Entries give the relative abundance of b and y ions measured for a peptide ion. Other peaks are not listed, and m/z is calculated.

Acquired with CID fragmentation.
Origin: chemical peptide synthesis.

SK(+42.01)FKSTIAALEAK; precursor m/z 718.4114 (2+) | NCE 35
pk 218.150 120 y(2)
pk 258.145 260 b(2)
pk 347.193 80 y(3)
pk 358.221 10 y(7)^2
pk 405.213 440 b(3)
pk 408.745 500 y(8)^2
pk 452.261 20 y(9)^2
pk 453.258 30 b(8)^2
pk 460.277 120 y(4)
pk 488.777 130 b(9)^2
pk 516.308 20 y(10)^2
pk 531.314 190 y(5)
pk 533.308 50 b(4)
pk 545.319 90 b(10)^2
pk 589.843 150 y(11)^2
pk 602.351 879 y(6)
pk 609.840 80 b(11)^2
pk 620.340 100 b(5)
pk 645.359 30 b(12)^2
pk 674.895 120 y(12)^2
pk 721.388 10 b(6)
pk 816.483 290 y(8)
pk 834.472 120 b(7)
pk 903.515 999 y(9)
pk 905.509 150 b(8)
pk 976.546 310 b(9)
pk 1031.609 529 y(10)
pk 1089.630 210 b(10)
pk 1178.678 669 y(11)
pk 1218.673 430 b(11)
pk 1289.710 160 b(12)

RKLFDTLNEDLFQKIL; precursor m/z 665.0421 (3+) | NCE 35
pk 245.186 40 y(2)
pk 330.695 70 b(5)^2
pk 373.281 40 y(3)
pk 437.761 30 b(7)^2
pk 494.782 30 b(8)^2
pk 501.340 30 y(4)
pk 503.284 10 y(8)^2
pk 545.356 30 b(4)
pk 559.304 90 b(9)^2
pk 560.306 30 y(9)^2
pk 616.848 100 y(10)^2
pk 648.408 120 y(5)
pk 660.383 20 b(5)
pk 673.359 60 b(11)^2
pk 724.885 20 y(12)^2
pk 746.893 150 b(12)^2
pk 761.492 50 y(6)
pk 798.419 40 y(13)^2
pk 810.923 629 b(13)^2
pk 854.961 60 y(14)^2
pk 874.970 999 b(14)^2
pk 876.519 200 y(7)
pk 931.512 260 b(15)^2
pk 988.557 20 b(8)
pk 1005.562 10 y(8)
pk 1117.600 10 b(9)
pk 1119.604 20 y(9)
pk 1232.688 10 y(10)
pk 1333.736 20 y(11)

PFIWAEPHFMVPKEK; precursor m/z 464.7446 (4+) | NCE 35
pk 245.128 210 b(2)
pk 251.155 80 y(4)^2
pk 276.155 20 y(2)
pk 300.689 80 y(5)^2
pk 339.185 20 y(8)^3
pk 358.213 90 b(3)
pk 371.536 999 y(9)^3
pk 404.250 20 y(3)
pk 414.550 10 y(10)^3
pk 438.229 30 y(11)^3
pk 439.744 70 y(7)^2
pk 489.745 30 b(8)^2
pk 500.255 150 y(12)^3
pk 501.303 370 y(4)
pk 508.273 70 y(8)^2
pk 537.950 460 y(13)^3
pk 544.292 60 b(4)
pk 556.800 450 y(9)^2
pk 563.279 140 b(9)^2
pk 570.622 40 b(14)^3
pk 586.973 80 y(14)^3
pk 600.372 30 y(5)
pk 615.329 190 b(5)
pk 621.321 40 y(10)^2
pk 628.800 240 b(10)^2
pk 656.840 549 y(11)^2
pk 678.334 60 b(11)^2
pk 726.860 10 b(12)^2
pk 731.412 30 y(6)
pk 744.372 160 b(6)
pk 749.879 430 y(12)^2
pk 878.480 50 y(7)
pk 879.955 20 y(14)^2
pk 1112.592 10 y(9)

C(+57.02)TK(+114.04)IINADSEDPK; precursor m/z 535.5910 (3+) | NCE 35
pk 244.166 480 y(2)
pk 262.086 30 b(2)
pk 309.157 10 b(4)^2
pk 345.651 10 y(6)^2
pk 359.193 60 y(3)
pk 365.699 100 b(5)^2
pk 381.169 30 y(7)^2
pk 422.721 170 b(6)^2
pk 438.191 160 y(8)^2
pk 458.239 290 b(7)^2
pk 488.235 60 y(4)
pk 494.733 120 y(9)^2
pk 504.223 90 b(3)
pk 515.753 200 b(8)^2
pk 551.275 20 y(10)^2
pk 559.269 80 b(9)^2
pk 575.267 160 y(5)
pk 617.308 290 b(4)
pk 623.790 50 b(10)^2
pk 672.344 959 y(11)^2
pk 681.304 999 b(11)^2
pk 690.294 330 y(6)
pk 722.868 10 y(12)^2
pk 729.830 60 b(12)^2
pk 730.392 450 b(5)
pk 761.331 200 y(7)
pk 844.435 40 b(6)
pk 875.374 120 y(8)
pk 915.472 70 b(7)

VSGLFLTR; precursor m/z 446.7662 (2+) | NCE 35
pk 175.119 60 y(1)
pk 187.108 270 b(2)
pk 244.129 80 b(3)
pk 276.167 170 y(2)
pk 353.716 30 y(6)^2
pk 357.213 330 b(4)
pk 389.251 350 y(3)
pk 397.232 50 y(7)^2
pk 504.282 170 b(5)
pk 536.319 999 y(4)
pk 617.366 90 b(6)
pk 649.403 80 y(5)
pk 706.425 899 y(6)
pk 718.413 20 b(7)
pk 793.457 280 y(7)

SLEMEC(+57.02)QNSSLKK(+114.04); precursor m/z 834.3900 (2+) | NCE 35
pk 261.156 440 y(1)
pk 330.166 190 b(3)
pk 389.251 599 y(2)
pk 395.725 10 y(6)^2
pk 461.206 90 b(4)
pk 502.335 260 y(3)
pk 539.769 80 y(8)^2
pk 589.367 470 y(4)
pk 590.249 220 b(5)
pk 604.290 60 y(9)^2
pk 669.811 729 y(10)^2
pk 676.399 539 y(5)
pk 704.316 30 b(12)^2
pk 734.332 579 y(11)^2
pk 750.280 130 b(6)
pk 790.442 659 y(6)
pk 878.338 120 b(7)
pk 918.500 250 y(7)
pk 992.381 150 b(8)
pk 1078.531 999 y(8)
pk 1079.413 500 b(9)
pk 1166.445 80 b(10)
pk 1207.574 599 y(9)
pk 1279.529 230 b(11)
pk 1338.614 300 y(10)
pk 1407.624 260 b(12)
pk 1467.657 60 y(11)

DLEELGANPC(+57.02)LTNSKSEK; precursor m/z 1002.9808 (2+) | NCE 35
pk 358.161 20 b(3)
pk 363.187 10 y(3)
pk 487.203 50 b(4)
pk 582.290 20 y(10)^2
pk 600.288 30 b(5)
pk 639.311 100 y(11)^2
pk 657.309 50 b(6)
pk 674.830 20 y(12)^2
pk 692.357 50 y(6)
pk 703.341 20 y(13)^2
pk 728.346 170 b(7)
pk 759.883 80 y(14)^2
pk 824.404 20 y(15)^2
pk 888.925 20 y(16)^2
pk 945.467 80 y(17)^2
pk 1099.472 10 b(10)
pk 1277.615 999 y(11)
pk 1348.653 90 y(12)
pk 1405.674 250 y(13)
pk 1518.758 30 y(14)

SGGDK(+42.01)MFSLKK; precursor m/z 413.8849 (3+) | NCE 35
pk 145.061 60 b(2)
pk 147.113 10 y(1)
pk 311.700 30 y(5)^2
pk 317.109 20 b(4)
pk 377.220 20 y(6)^2
pk 388.292 10 y(3)
pk 462.273 80 y(7)^2
pk 475.324 50 y(4)
pk 487.215 30 b(5)
pk 519.786 70 y(8)^2
pk 548.297 999 y(9)^2
pk 576.808 430 y(10)^2
pk 618.255 40 b(6)
pk 622.392 40 y(5)